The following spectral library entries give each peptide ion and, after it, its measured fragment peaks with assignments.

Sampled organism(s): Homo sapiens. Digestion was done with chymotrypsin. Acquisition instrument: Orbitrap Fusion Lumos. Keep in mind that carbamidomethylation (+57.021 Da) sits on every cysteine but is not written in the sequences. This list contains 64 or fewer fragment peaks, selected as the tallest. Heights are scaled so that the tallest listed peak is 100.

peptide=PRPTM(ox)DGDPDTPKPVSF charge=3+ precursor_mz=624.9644
- peak 101.071 I=7
- peak 110.072 I=16
- peak 120.081 I=39 (immonium F)
- peak 129.103 I=34
- peak 136.076 I=13
- peak 156.077 I=17
- peak 166.087 I=57 (y1)
- peak 169.135 I=11 (internal PV-28)
- peak 182.081 I=8
- peak 186.088 I=6
- peak 197.128 I=9 (internal PV)
- peak 207.113 I=7
- peak 213.088 I=30 (internal DP)
- peak 217.118 I=9
- peak 226.155 I=34 (internal PK)
- peak 253.120 I=44 (y2)
- peak 254.162 I=42 (b2)
- peak 284.162 I=7 (internal PVS)
- peak 314.136 I=19 (internal PDT)
- peak 327.202 I=8 (internal TPK)
- peak 337.699 I=11 (y6(2+))
- peak 353.218 I=7
- peak 357.668 I=11 (b6(2+))
- peak 386.177 I=8 (b7(2+))
- peak 411.686 I=14
- peak 422.277 I=10 (internal PKPV)
- peak 443.691 I=43 (b8(2+))
- peak 449.242 I=30 (y4)
- peak 473.704 I=7
- peak 485.258 I=13 (y9-18(2+))
- peak 494.261 I=27 (y9(2+))
- peak 509.310 I=10 (internal PKPVS)
- peak 539.283 I=6 (internal PDTPK)
- peak 549.732 I=9 (b10(2+))
- peak 556.863 I=34
- peak 563.609 I=6
- peak 577.335 I=6 (y5)
- peak 589.299 I=8
- peak 599.300 I=11 (b5)
- peak 610.359 I=7
- peak 616.891 I=15
- peak 617.373 I=7
- peak 633.213 I=12
- peak 650.330 I=8 (b6-64)
- peak 674.388 I=44 (y6)
- peak 714.326 I=9 (b6)
- peak 735.413 I=14
- peak 771.365 I=26
- peak 775.438 I=25 (y7)
- peak 804.428 I=7
- peak 822.374 I=54 (b8-64)
- peak 844.905 I=7
- peak 845.419 I=13
- peak 868.368 I=5 (b8-18)
- peak 886.374 I=100 (b8)
- peak 888.369 I=16
- peak 890.470 I=12 (y8)
- peak 969.498 I=7 (y9-18)
- peak 987.518 I=32 (y9)
- peak 1093.706 I=13
- peak 1098.460 I=12 (b10)
- peak 1099.450 I=6
- peak 1181.489 I=7 (b11-18)
- peak 1199.502 I=8 (b11)
Certainty: 0.95

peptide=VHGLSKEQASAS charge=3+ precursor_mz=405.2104
- peak 101.071 I=8 (immonium Q)
- peak 102.055 I=5 (immonium E)
- peak 106.050 I=100 (y1)
- peak 110.072 I=23 (immonium H)
- peak 129.102 I=12
- peak 131.082 I=4
- peak 143.118 I=6 (internal GL-28)
- peak 143.326 I=4
- peak 154.381 I=4
- peak 159.076 I=16 (y2-18)
- peak 160.969 I=4
- peak 166.062 I=33
- peak 171.113 I=6 (internal GL)
- peak 177.087 I=10 (y2)
- peak 178.363 I=7
- peak 190.127 I=5
- peak 209.139 I=19 (a2)
- peak 211.724 I=6
- peak 220.109 I=23
- peak 236.534 I=5
- peak 237.135 I=62 (b2)
- peak 240.100 I=5
- peak 246.108 I=8 (y3-18)
- peak 258.112 I=6
- peak 294.156 I=15 (b3)
- peak 338.155 I=5
- peak 347.569 I=6
- peak 349.802 I=5
- peak 366.188 I=10
- peak 384.720 I=7
- peak 396.329 I=5
- peak 407.242 I=9 (b4)
- peak 440.236 I=7 (b8(2+))
- peak 475.758 I=9 (b9(2+))
- peak 494.272 I=6 (b5)
- peak 512.304 I=6
- peak 570.304 I=6
- peak 571.012 I=5
- peak 699.594 I=5
- peak 714.373 I=7
- peak 1051.598 I=6
Certainty: 0.99

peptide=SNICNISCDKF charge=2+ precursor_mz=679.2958
- peak 102.055 I=3
- peak 110.072 I=4
- peak 115.051 I=4
- peak 120.081 I=7 (immonium F)
- peak 129.103 I=26
- peak 130.050 I=4
- peak 133.044 I=5 (immonium C(cam))
- peak 136.076 I=5
- peak 148.061 I=10
- peak 157.061 I=9
- peak 166.087 I=5 (y1)
- peak 174.088 I=7 (a2)
- peak 185.056 I=11 (b2-17)
- peak 200.140 I=7 (internal NI-28)
- peak 202.083 I=100 (b2)
- peak 226.119 I=10
- peak 228.135 I=3 (internal NI)
- peak 244.130 I=13 (internal DK)
- peak 248.070 I=5 (internal SC)
- peak 270.146 I=8
- peak 274.123 I=7 (internal IC)
- peak 275.081 I=10 (internal CN)
- peak 276.063 I=4
- peak 287.172 I=6 (a3)
- peak 294.182 I=14 (y2)
- peak 298.140 I=7 (b3-17)
- peak 315.167 I=23 (b3)
- peak 332.195 I=4
- peak 360.171 I=3
- peak 363.098 I=11 (internal SCD)
- peak 384.190 I=3
- peak 388.166 I=13 (internal NIC)
- peak 399.152 I=8
- peak 404.164 I=5 (internal CDK)
- peak 409.211 I=8 (y3)
- peak 433.208 I=6
- peak 458.173 I=4 (b4-17)
- peak 475.196 I=6 (b4)
- peak 491.192 I=6 (internal SCDK)
- peak 569.238 I=12 (y4)
- peak 572.213 I=5 (b5-17)
- peak 589.241 I=3 (b5)
- peak 590.235 I=3
- peak 656.273 I=46 (y5)
- peak 685.298 I=5 (b6-17)
- peak 702.326 I=5 (b6)
- peak 769.355 I=13 (y6)
- peak 776.396 I=4
- peak 798.449 I=4
- peak 846.432 I=4
- peak 846.929 I=5
- peak 861.438 I=5
- peak 861.928 I=7
- peak 866.372 I=5 (y7-17)
- peak 883.399 I=28 (y7)
- peak 889.473 I=4
- peak 926.508 I=8
- peak 1025.419 I=3 (y8-18)
- peak 1026.414 I=7 (y8-17)
- peak 1043.430 I=46 (y8)
- peak 1156.521 I=16 (y9)
- peak 1157.509 I=10
- peak 1281.534 I=5
- peak 1282.519 I=5
Certainty: 0.99